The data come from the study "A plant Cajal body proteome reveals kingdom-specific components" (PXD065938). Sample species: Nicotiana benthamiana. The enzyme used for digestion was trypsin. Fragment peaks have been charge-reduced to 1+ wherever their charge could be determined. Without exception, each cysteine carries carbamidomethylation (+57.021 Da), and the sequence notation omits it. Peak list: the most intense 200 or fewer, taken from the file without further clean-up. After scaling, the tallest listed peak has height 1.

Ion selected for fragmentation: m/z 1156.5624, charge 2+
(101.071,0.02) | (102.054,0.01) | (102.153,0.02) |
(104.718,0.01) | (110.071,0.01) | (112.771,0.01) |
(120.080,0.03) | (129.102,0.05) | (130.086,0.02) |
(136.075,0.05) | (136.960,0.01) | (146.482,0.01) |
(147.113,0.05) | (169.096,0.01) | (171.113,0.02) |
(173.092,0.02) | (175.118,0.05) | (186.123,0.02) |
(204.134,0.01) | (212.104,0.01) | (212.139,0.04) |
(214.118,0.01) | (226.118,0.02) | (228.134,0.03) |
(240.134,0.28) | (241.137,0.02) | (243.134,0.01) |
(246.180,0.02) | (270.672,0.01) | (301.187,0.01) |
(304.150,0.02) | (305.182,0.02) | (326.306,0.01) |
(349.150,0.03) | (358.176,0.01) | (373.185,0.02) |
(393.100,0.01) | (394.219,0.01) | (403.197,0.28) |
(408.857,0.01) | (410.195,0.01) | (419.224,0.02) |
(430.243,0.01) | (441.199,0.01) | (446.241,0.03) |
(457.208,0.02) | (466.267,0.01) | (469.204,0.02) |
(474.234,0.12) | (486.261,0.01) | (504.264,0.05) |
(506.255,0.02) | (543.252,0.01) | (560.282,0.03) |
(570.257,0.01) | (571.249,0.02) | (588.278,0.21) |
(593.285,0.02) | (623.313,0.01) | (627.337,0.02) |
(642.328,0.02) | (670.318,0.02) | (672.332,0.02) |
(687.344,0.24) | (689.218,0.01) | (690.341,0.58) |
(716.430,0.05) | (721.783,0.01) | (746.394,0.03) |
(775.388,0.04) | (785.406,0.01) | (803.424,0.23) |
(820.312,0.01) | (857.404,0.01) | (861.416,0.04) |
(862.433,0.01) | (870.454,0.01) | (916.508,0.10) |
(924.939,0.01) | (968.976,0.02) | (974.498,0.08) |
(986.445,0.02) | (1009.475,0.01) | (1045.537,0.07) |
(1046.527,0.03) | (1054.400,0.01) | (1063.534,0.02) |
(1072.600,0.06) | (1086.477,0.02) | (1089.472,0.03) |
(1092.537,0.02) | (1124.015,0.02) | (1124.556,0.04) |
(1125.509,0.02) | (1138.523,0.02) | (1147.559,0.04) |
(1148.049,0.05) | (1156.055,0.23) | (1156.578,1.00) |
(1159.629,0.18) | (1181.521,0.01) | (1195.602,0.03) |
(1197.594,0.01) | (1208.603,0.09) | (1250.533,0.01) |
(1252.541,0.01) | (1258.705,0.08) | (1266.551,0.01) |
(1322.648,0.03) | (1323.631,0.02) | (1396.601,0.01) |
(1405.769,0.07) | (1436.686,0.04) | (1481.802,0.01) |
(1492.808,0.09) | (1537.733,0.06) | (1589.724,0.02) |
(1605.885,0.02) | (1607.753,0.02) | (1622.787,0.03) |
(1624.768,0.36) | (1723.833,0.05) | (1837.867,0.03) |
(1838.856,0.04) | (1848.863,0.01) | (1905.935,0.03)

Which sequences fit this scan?
GSNDEGM(ox)LSFVSGVILPSSNTGK
Probability correct: 0.99

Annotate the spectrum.
mz,ion
102.05,imm E
120.08,imm F
129.10,y1-H2O
130.09,y1-NH3
147.11,y1
186.12,y2-H2O
204.13,y2
305.18,y3
419.22,y4
506.26,y5
593.29,y6
672.33,y7-H2O
689.22,b7-H2O
690.34,y7
803.42,y8
820.31,b8
916.51,y9
1072.60,y11
1124.56,parent-CH4SO(2+)
1147.56,parent-H2O(2+)
1159.63,y12
1258.71,y13
1396.60,b14
1405.77,y14
1492.81,y15
1605.89,y16

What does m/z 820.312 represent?
The peak at m/z 820.312 comes from b8, that is, the first 8 residues (GSNDEGML), charge 1+.

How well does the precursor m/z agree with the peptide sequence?
The deviation from the calculated m/z of 1156.5574 is +4.3 ppm.

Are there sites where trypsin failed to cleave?
No missed sites.

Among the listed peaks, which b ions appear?
b8 and b14.